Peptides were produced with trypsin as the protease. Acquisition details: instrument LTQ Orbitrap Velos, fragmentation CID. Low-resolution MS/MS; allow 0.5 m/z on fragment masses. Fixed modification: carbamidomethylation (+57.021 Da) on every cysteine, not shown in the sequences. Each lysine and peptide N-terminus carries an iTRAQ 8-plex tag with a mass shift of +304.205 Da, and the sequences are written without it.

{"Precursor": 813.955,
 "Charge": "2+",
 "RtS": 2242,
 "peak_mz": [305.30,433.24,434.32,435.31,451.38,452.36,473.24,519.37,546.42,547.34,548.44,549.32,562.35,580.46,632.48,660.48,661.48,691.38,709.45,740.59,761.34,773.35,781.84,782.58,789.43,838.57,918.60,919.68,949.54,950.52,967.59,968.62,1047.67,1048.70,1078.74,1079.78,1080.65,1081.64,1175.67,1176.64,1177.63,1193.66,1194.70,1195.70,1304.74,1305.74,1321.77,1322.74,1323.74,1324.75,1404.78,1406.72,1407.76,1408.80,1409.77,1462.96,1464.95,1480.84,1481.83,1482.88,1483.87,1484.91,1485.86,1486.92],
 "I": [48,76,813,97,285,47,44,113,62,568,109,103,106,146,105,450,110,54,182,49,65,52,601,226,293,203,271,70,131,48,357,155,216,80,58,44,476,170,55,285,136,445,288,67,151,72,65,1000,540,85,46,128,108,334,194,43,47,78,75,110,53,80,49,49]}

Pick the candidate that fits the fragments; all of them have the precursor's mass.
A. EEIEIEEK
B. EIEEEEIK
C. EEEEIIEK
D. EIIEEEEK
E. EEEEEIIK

D fits best. b and y ions matched: 8 for A, 6 for B, 6 for C, 14 for D and 5 for E.

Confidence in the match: 0.99
Fragment assignments: b(1) = 434.32, b(1) iso1 = 435.31, y(1) = 451.38, y(1) iso1 = 452.36, a(2) = 519.37, b(2) = 547.34, b(2) iso1 = 548.44, y(2)-H2O = 562.35, y(2) = 580.46, a(3) = 632.48, b(3) = 660.48, b(3) iso1 = 661.48, y(3)-H2O = 691.38, y(3) = 709.45, b(4) = 789.43, y(4) = 838.57, b(5) = 918.60, b(5) iso1 = 919.68, y(5)-H2O = 949.54, y(5) = 967.59, y(5) iso1 = 968.62, b(6) = 1047.67, b(6) iso1 = 1048.70, y(6) = 1080.65, y(6) iso1 = 1081.64, y(7)-H2O = 1175.67, b(7) = 1176.64, b(7) iso1 = 1177.63, y(7) = 1193.66, y(7) iso1 = 1194.70